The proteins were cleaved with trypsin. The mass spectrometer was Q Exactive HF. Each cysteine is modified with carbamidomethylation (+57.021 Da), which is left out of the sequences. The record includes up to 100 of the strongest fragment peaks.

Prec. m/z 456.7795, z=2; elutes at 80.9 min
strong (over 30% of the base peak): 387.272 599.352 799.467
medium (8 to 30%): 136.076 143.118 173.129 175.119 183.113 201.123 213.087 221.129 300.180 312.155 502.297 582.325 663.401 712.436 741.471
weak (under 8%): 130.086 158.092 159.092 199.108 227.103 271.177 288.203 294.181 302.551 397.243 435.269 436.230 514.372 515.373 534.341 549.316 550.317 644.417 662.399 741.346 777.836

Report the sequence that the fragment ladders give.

A neutral mass of 911.544 Da follows from the precursor at m/z 456.7795 with charge 2+.

Take water plus a proton (19.018) as the start and read the y series from the C-terminus:
y1 175.119: +156.101 = R
y2 288.203: +113.084 = L/I
y3 387.272: +99.069 = V
y4 502.297: +115.025 = D
y5 599.352: +97.055 = P
y6 712.436: +113.084 = L/I
y7 799.467: +87.031 = S
MH+ exceeds the last y ion by 113.08, corresponding to L/I

Sequence matched: ISLPDVLR (theoretical mass 911.544 Da). These steps cannot tell L from I.

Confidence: 0.99
Fragment annotation: 175.119: y(1); 288.203: y(2); 387.272: y(3); 502.297: y(4); 599.352: y(5); 300.180: y(5)^2+; 712.436: y(6); 799.467: y(7); 201.123: b(2); 158.092: y(1)-NH3; 271.177: y(2)-NH3; 582.325: y(5)-NH3; 183.113: b(2)-H2O; 173.129: a(2); 213.087: internal PD; 312.155: internal PDV